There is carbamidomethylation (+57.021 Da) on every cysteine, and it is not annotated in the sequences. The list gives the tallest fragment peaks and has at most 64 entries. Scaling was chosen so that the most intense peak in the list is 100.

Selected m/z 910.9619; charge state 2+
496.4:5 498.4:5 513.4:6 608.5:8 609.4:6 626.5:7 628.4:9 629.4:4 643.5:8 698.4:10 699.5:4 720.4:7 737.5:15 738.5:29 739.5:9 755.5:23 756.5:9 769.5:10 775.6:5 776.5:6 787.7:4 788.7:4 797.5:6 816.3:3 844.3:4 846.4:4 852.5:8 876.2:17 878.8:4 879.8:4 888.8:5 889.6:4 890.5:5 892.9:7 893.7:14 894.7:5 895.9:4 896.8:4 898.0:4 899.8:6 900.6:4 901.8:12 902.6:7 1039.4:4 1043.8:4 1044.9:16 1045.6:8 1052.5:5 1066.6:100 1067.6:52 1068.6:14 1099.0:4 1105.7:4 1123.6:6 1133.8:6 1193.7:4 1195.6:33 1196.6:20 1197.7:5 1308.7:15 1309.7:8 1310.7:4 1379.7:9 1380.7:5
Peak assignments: 496.4 [b5-NH3] | 498.4 [y3] | 513.4 [b5] | 608.5 [b6-H2O] | 626.5 [b6] | 698.4 [y5] | 699.5 [y5+i] | 737.5 [b7-H2O] | 738.5 [b7-NH3] | 739.5 [b7-NH3+i] | 755.5 [b7] | 756.5 [b7+i] | 769.5 [y6] | 797.5 [y14²⁺] | 852.5 [b8] | 1052.5 [b10] | 1066.6 [y9] | 1067.6 [y9+i] | 1105.7 [b11-H2O] | 1123.6 [b11] | 1193.7 [b12-NH3] | 1195.6 [y10] | 1196.6 [y10+i] | 1308.7 [y11] | 1309.7 [y11+i] | 1379.7 [y12] | 1380.7 [y12+i]
Top candidate: NLTLALEPEAASLYCR
Conf.: 99%
Runners-up: nothing close
Modifications: only the fixed ones | Formula: C79H129N21O26S | Mass error: -2.5 ppm | Share of listed intensity explained: 64% | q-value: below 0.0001

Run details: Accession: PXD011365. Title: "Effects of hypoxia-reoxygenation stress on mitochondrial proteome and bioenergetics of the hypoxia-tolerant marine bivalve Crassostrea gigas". The sample was obtained from Magallana gigas. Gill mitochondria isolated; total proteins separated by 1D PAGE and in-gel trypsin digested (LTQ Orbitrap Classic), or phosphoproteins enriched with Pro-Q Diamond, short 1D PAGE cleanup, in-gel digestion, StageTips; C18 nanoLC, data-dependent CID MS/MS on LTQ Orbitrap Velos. The sample: material: gill mitochondria; extract: phosphoprotein-enriched mitochondrial proteins. Peptides were generated by digestion with trypsin. Fragmentation was carried out by CID. MS2 resolution: low (0.5 m/z tolerance).